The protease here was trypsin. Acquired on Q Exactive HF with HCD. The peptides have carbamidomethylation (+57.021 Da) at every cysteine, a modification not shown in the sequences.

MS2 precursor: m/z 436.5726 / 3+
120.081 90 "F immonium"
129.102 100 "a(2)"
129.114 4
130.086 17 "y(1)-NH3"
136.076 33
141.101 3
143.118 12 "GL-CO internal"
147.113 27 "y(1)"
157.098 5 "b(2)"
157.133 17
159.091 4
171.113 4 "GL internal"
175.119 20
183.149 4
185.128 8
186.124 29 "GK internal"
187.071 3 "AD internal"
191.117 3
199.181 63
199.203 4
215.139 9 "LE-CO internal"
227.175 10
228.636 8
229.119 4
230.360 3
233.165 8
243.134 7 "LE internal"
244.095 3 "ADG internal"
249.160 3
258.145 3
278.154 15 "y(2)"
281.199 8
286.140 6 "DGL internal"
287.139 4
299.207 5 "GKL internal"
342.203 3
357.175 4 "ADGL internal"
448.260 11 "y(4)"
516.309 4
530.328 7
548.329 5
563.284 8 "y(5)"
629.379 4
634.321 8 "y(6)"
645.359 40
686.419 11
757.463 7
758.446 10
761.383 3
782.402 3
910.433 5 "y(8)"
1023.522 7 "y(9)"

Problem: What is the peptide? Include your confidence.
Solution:
* VGKLEFADGLMK (0.99)

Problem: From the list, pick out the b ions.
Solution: b2.

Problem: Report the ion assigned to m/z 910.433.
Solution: The peak at m/z 910.433 comes from y(8), that is, the last 8 residues (EFADGLMK), charge 1+.

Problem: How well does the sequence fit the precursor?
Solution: We calculate m/z 436.5724, so the error is +0.4 ppm.